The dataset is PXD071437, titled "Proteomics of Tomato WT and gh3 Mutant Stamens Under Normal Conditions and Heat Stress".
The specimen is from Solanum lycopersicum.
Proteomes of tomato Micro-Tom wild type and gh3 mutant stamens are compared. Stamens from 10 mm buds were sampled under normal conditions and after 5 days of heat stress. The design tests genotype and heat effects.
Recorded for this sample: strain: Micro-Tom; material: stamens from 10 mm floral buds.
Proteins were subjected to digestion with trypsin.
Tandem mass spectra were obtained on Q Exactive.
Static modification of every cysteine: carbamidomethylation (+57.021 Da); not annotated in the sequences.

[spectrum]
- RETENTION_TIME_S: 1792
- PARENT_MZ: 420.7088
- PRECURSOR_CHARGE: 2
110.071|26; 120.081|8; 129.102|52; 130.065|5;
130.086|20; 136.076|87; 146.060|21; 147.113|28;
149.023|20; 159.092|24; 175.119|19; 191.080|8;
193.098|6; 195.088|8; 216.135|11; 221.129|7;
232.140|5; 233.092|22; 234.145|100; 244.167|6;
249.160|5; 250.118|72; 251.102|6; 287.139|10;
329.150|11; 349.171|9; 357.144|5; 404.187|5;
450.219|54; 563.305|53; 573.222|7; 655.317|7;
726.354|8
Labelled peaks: 129.102 -> y1-H2O, 130.086 -> y1-NH3, 136.076 -> immonium Y, 147.113 -> y1, 216.135 -> y2-H2O, 234.145 -> y2, 250.118 -> a2, 349.171 -> y3, 450.219 -> y4, 563.305 -> y5
Proposed peptide: NYLTDSK
Confidence in the match: fairly high
Other contenders: NYITDSK, very low
Leucine and isoleucine cannot be told apart here.
PTMs: none
Molecular formula: C36H57N9O14
Monoisotopic mass: 839.4025 Da
Precursor error: +0.7 ppm
Matched intensity: 66%
Backbone bonds with an ion: 5 of 6
Residues whose order the peaks leave open: N1-Y2